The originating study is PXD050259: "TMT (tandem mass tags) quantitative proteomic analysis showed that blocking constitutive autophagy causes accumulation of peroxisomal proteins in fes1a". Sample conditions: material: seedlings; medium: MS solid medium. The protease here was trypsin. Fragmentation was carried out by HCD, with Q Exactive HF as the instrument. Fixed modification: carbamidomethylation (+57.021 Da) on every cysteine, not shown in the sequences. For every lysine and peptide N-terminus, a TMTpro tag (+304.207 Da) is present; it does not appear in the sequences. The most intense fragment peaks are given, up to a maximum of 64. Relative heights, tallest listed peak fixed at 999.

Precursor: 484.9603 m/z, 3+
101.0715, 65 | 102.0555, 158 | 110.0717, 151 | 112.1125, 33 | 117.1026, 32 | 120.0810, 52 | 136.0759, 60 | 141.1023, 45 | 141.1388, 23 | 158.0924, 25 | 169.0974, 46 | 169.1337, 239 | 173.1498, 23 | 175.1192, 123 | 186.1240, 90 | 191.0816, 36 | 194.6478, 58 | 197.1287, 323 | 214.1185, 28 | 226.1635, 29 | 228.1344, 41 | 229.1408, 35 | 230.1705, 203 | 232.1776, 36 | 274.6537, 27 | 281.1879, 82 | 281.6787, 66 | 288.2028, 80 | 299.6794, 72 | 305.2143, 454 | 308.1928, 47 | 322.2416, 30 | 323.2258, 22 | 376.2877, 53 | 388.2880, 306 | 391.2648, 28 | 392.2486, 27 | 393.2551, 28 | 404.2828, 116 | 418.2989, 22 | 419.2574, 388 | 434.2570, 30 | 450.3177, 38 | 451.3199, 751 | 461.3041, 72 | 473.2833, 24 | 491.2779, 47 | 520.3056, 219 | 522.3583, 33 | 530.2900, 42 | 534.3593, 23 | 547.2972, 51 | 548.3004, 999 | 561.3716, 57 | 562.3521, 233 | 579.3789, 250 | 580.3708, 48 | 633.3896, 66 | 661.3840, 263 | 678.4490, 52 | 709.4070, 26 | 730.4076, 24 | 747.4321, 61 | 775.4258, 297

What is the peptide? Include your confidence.
NELNVQK
Reliability: 0.99
Next best: none

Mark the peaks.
[(101.0715, "imm. Q"), (102.0555, "imm. E"), (186.1240, "int(NV-CO)"), (214.1185, "int(NV)"), (226.1635, "y1 2+"), (228.1344, "int(LN)"), (281.6787, "y2-NH3 2+"), (305.2143, "cleaved tag"), (391.2648, "a1"), (419.2574, "b1"), (451.3199, "y1"), (520.3056, "a2"), (530.2900, "b2-H2O"), (548.3004, "b2"), (561.3716, "y2-H2O"), (562.3521, "y2-NH3"), (579.3789, "y2"), (633.3896, "a3"), (661.3840, "b3"), (678.4490, "y3"), (747.4321, "a4"), (775.4258, "b4")]

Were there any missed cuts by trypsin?
None.

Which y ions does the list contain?
y1, y2 and y3.

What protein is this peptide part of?
Acetolactate synthase, chloroplastic (ALS, P17597), residues 442 to 448 (not unique: other genes encoding it, 3).

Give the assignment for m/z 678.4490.
The signal at m/z 678.4490 is annotated y3: the last 3 residues (VQK), charge 1+.